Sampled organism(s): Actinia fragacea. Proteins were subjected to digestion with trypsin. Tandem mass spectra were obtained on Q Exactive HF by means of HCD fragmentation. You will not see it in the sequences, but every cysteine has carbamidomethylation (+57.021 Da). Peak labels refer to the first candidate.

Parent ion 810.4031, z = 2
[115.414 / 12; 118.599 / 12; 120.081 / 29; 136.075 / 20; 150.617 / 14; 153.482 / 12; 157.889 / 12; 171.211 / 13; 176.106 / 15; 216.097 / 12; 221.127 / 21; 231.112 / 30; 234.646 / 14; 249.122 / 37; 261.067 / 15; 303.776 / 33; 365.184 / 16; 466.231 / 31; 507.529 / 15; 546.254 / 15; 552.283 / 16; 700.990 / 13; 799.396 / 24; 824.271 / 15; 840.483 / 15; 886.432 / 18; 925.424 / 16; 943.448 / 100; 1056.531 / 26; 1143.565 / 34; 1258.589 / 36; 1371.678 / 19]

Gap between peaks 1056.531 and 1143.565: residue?
A gap of 87.034 fits serine (S), residue mass 87.032.

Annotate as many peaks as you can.
y3: 365.184
y4: 466.231
y7: 799.396
y8: 886.432
y9: 943.448
y10: 1056.531
y11: 1143.565
y12: 1258.589
y13: 1371.678
b2: 249.122
b2-18: 231.112
b5-18: 546.254
a2: 221.127
imm F: 120.081
imm Y: 136.075

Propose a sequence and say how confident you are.
FTLDSLGSGLYTSMK
ID confidence: very strong, 99%
Also possible: nothing close

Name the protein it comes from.
Hemicentin-2-like (LOC116292694, A0A6P8HTE5, Actinia tenebrosa), residues 102 to 116; the same sequence is also encoded elsewhere (other genes: 1).